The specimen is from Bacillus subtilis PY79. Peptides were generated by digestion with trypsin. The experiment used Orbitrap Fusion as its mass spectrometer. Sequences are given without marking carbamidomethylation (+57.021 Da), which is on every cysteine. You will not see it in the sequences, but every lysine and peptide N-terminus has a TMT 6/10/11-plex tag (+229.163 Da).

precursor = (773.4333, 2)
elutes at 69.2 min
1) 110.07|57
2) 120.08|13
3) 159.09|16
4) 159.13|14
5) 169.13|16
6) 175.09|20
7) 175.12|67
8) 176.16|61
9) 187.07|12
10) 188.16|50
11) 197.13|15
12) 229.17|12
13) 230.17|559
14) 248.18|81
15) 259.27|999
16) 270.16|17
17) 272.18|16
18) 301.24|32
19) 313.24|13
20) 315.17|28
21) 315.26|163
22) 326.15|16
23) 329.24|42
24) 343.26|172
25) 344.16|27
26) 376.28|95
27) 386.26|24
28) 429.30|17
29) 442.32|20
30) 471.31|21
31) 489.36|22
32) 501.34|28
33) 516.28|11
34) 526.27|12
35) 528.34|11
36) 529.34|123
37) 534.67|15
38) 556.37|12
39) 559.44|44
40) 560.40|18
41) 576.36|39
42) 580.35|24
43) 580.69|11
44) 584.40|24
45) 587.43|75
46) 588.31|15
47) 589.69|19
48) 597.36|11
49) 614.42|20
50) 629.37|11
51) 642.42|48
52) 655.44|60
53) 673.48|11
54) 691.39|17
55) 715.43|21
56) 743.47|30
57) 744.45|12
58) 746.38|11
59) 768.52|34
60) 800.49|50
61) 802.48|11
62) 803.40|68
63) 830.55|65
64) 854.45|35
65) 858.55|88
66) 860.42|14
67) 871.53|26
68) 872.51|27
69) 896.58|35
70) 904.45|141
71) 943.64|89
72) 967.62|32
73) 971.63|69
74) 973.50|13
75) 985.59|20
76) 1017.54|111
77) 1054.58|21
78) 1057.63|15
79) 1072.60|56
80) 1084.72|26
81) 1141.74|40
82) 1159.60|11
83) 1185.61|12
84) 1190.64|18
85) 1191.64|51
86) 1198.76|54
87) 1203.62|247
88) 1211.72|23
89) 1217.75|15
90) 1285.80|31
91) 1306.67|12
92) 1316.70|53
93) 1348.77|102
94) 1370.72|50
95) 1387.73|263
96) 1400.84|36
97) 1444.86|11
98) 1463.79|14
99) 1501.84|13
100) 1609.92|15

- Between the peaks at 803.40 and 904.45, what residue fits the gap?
  The spacing of 101.05 matches threonine (T), whose residue mass is 101.05.

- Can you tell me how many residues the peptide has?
  It has 13 residues.

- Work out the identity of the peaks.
  y1 175.12 | y6 588.31 | y8 746.38 | y9 803.40 | y10 904.45 | y11 1017.54 | y12 1203.62 | b1 343.26 | b2 529.34 | b3 642.42 | b4 743.47 | b5 800.49 | b6 871.53 | b9 1072.60 | y3-NH3 344.16 | y12-H2O 1185.61 | b9-H2O 1054.58 | a1 315.26 | a2 501.34 | a3 614.42 | int(SGGL) 315.17 | Imm-W 159.09 | cleaved tag 230.17

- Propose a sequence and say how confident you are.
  {"IWITGASGGLGER": 0.99}
Probable co-eluting peptide: VLNSTGALALK/2 at m/z 772.99, with y1 376.28 | b2 442.32 | y2 489.36 | b3 556.37 | y3 560.40 | y4 673.48 | b7 872.51 | b8 985.59